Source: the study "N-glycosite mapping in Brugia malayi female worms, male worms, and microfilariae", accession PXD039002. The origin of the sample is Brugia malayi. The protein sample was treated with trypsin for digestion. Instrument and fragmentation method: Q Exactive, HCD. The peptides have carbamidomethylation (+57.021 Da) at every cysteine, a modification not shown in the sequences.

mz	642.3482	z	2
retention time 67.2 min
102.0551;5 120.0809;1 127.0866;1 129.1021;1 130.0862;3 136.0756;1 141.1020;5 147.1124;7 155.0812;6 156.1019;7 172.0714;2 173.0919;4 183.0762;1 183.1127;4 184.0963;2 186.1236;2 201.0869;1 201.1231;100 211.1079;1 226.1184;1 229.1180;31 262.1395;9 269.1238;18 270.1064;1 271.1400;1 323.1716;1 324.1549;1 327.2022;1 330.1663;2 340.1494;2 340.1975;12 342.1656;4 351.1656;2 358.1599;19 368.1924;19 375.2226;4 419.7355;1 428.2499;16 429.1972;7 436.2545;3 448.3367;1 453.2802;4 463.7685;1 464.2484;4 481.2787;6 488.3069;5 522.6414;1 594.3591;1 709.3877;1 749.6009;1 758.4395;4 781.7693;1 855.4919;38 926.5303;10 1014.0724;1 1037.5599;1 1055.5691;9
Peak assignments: 147.1124 y1 +K | 262.1395 y2 +D | 375.2226 y3 +I | 488.3069 y4 +I | 758.4395 y7 +GNV | 855.4919 y8 +P | 428.2499 y8 2+ | 926.5303 y9 +A | 463.7685 y9 2+ | 1055.5691 y10 +E | 229.1180 b2 +DI | 358.1599 b3 +E | 429.1972 b4 +A | 129.1021 y1-H2O | 130.0862 y1-NH3 | 419.7355 y8-NH3 2+ | 1037.5599 y10-H2O | 211.1079 b2-H2O | 340.1494 b3-H2O | 201.1231 a2 | 330.1663 a3 | 127.0866 internal PG-CO | 155.0812 internal PG | 172.0714 internal GN | 173.0919 internal EA-CO | 183.0762 internal EA-H2O | 201.0869 internal EA | 226.1184 internal APG | 269.1238 internal PGN | 271.1400 internal GNV | 327.2022 internal NVI | 368.1924 internal PGNV | 481.2787 internal PGNVI | 594.3591 internal PGNVII | 102.0551 immonium E
Proposed peptide: DIEAPGNVIIDK - 99%
Modified residues: none; Formula: C56H94N14O20; Calculated monoisotopic mass: 1282.6769 Da; Mass error: +3.9 ppm; Intensity explained: 85%; Cleavages seen: 8 of 11; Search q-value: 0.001; Neutral mass: 1282.682 Da